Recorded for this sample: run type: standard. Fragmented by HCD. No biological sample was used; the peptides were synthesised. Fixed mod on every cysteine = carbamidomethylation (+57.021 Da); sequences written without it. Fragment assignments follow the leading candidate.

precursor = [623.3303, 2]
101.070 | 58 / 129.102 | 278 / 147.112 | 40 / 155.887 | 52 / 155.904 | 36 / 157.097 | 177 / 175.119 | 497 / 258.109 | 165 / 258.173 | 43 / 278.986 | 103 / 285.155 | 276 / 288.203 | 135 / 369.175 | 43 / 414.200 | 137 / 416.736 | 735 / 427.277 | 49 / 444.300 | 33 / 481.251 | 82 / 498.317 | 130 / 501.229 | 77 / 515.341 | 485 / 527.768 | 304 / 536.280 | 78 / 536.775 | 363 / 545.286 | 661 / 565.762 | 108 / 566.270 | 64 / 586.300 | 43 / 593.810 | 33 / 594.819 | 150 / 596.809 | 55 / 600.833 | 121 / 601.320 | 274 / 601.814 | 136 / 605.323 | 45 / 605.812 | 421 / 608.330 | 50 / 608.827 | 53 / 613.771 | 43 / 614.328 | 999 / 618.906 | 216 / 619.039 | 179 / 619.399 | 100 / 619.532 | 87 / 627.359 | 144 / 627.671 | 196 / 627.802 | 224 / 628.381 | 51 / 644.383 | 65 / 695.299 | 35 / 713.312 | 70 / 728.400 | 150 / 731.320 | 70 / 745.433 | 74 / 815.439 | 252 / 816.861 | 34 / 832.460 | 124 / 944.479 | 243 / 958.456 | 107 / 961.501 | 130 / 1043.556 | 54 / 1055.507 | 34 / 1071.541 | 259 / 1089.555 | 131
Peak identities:
m/z 101.070: imm Q
m/z 129.102: a2
m/z 157.097: b2
m/z 175.119: y1
m/z 258.109: QE internal
m/z 285.155: b3
m/z 288.203: y2
m/z 414.200: b4
m/z 416.736: y7^2+
m/z 427.277: y3-NH3
m/z 444.300: y3
m/z 481.251: y8^2+
m/z 498.317: y4-NH3
m/z 501.229: b5
m/z 515.341: y4
m/z 527.768: b10-NH3^2+
m/z 536.280: b10^2+
m/z 536.775: y9-NH3^2+
m/z 545.286: y9^2+
m/z 586.300: y10-NH3^2+
m/z 594.819: y10^2+
m/z 614.328: prec-H2O^2+
m/z 627.359: y5-NH3
m/z 644.383: y5
m/z 713.312: b7-H2O
m/z 728.400: y6-NH3
m/z 731.320: b7
m/z 745.433: y6
m/z 815.439: y7-NH3
m/z 832.460: y7
m/z 944.479: y8-NH3
m/z 958.456: b9
m/z 961.501: y8
m/z 1071.541: b10
m/z 1089.555: y9
Peptide call: GVQESTEARLR (very high, 99%)
Modifications: none
Theoretical neutral mass: 1244.6473 Da
Mass error: -1.0 ppm
Share of listed intensity explained: 73%
Residues the ladder does not order: none